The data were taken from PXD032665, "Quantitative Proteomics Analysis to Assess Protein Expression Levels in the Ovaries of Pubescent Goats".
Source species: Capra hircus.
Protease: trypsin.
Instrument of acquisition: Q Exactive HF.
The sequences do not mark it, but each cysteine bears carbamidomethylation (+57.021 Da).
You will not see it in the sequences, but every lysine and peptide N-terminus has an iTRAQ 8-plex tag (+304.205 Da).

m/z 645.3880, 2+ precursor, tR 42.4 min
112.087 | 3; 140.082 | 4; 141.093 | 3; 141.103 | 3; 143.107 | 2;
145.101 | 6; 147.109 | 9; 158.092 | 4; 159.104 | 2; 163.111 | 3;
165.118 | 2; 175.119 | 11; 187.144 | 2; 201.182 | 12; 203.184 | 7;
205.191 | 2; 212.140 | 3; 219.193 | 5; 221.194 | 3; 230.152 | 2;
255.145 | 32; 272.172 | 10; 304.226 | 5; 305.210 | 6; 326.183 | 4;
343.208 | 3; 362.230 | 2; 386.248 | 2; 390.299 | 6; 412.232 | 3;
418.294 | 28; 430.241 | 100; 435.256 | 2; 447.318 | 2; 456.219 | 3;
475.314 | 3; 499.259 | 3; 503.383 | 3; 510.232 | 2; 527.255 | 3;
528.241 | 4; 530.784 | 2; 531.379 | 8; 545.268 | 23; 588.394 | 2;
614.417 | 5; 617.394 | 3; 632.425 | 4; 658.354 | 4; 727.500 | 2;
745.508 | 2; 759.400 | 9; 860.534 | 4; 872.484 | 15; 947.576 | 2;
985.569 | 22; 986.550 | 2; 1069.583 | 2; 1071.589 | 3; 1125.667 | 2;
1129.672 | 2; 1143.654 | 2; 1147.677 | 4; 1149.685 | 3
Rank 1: LLTLN[+0.9840]SAPR
Confidence: 0.99
Modifications: deamidation on N5
Formula: C50[13C]7H100N15[15N]O17
Calculated mass: 1288.7658 Da
Precursor mass error: -3.3 ppm
Backbone bonds with an ion: 8 of 8
Protein: Amine oxidase (LOC102169793, A0A452F378)
Species: Capra hircus
Order not shown by the fragments: none
Peak annotations:
y1 +R	175.119
y2 +P	272.172
y3 +A	343.208
y4 +S	430.241
y5 +N[+0.9840]	545.268
y6 +L	658.354
y7 +T	759.400
y8 +L	872.484
b1 +L	418.294
b2 +L	531.379
b3 +T	632.425
b4 +L	745.508
b5 +N[+0.9840]	860.534
b6 +S	947.576
y1-NH3	158.092
y2-NH3	255.145
y3-NH3	326.183
y4-H2O	412.232
y5-H2O	527.255
y5-NH3	528.241
b3-H2O	614.417
b4-H2O	727.500
a1	390.299
a2	503.383
immonium R-NH3	112.087
intact tag	305.210